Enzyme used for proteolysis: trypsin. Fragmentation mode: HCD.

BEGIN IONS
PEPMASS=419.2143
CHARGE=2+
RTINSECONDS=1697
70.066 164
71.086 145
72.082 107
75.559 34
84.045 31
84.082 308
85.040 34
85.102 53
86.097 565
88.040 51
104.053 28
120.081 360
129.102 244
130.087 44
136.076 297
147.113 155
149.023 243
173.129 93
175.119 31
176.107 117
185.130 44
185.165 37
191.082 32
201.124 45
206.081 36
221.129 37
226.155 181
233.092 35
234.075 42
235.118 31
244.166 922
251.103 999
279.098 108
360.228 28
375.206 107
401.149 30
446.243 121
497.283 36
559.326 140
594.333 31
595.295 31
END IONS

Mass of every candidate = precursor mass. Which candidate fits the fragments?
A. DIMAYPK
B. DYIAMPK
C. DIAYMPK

The answer is B.

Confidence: almost certain
Labelled peaks: 147.113: y1 +K; 244.166: y2 +P; 375.206: y3 +M; 446.243: y4 +A; 559.326: y5 +I; 279.098: b2 +DY; 129.102: y1-H2O; 130.087: y1-NH3; 226.155: y2-H2O; 88.040: a1; 251.103: a2; 185.130: internal IA; 70.066: imm. P; 84.082: imm. K-NH3; 86.097: imm. L/I; 104.053: imm. M; 136.076: imm. Y